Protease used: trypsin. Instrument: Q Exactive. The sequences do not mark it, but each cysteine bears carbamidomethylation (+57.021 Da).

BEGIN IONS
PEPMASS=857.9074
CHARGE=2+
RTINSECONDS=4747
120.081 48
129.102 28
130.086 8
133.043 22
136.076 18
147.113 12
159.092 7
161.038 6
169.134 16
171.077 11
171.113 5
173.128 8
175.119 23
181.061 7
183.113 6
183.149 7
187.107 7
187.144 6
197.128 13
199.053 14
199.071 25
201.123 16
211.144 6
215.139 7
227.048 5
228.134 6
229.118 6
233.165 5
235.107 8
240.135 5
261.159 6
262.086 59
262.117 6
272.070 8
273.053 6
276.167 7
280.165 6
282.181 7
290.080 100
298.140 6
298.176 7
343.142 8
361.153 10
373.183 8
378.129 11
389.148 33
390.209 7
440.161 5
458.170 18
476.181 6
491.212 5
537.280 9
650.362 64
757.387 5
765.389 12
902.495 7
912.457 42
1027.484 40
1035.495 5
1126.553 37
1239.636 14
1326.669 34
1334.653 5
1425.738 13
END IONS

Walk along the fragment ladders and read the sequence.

Precursor: m/z 857.9074; charge: 2+; neutral mass: 1713.800 Da.

Reading the y ions from the C-terminus, with water plus a proton (19.018) as the start:
y1 175.119: +156.101 = R
y2 276.167: +101.048 = T
y3 390.209: +114.042 = N
y4 537.280: +147.071 = F
y5 650.362: +113.082 = L/I
y6 765.389: +115.027 = D
y7 912.457: +147.068 = F
y8 1027.484: +115.027 = D
y9 1126.553: +99.069 = V
y10 1239.636: +113.083 = L/I
y11 1326.669: +87.033 = S
y12 1425.738: +99.069 = V
MH+ minus the last y ion: 289.07 = maybe C(+57.02) + E; order not shown

b ladder (N-terminus first), start = proton (1.007):
b2 290.080: +289.073 = maybe C(+57.02) + E; order not shown
b3 389.148: +99.068 = V
b4 476.181: +87.033 = S

Combined: <289.073>VSLVDFDLFNTR. These steps give only the mass of each gap. Each L may be isoleucine.

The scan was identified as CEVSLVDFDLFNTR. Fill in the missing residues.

C[Carbamidomethyl]E accounts for the 289.073 gap (calc. 289.073).
Whole peptide: calculated 1713.803 Da, measured 1713.800.

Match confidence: confident
Peak assignments: 120.08: imm. F, 133.04: a1+, 173.13: int(SL-CO), 175.12: y1+, 183.11: int(SL-H2O), 187.11: int(VS), 201.12: int(SL), 229.12: int(EV), 233.17: int(LF-CO), 261.16: int(LF), 262.09: a2+, 262.12: int(FN), 272.07: b2-H2O+, 276.17: y2+, 290.08: b2+, 361.15: a3+, 373.18: y3-NH3+, 378.13: int(DFD), 389.15: b3+, 390.21: y3+, 458.17: b4-H2O+, 476.18: b4+, 491.21: int(DFDL), 537.28: y4+, 650.36: y5+, 765.39: y6+, 912.46: y7+, 1027.48: y8+, 1126.55: y9+, 1239.64: y10+, 1326.67: y11+, 1425.74: y12+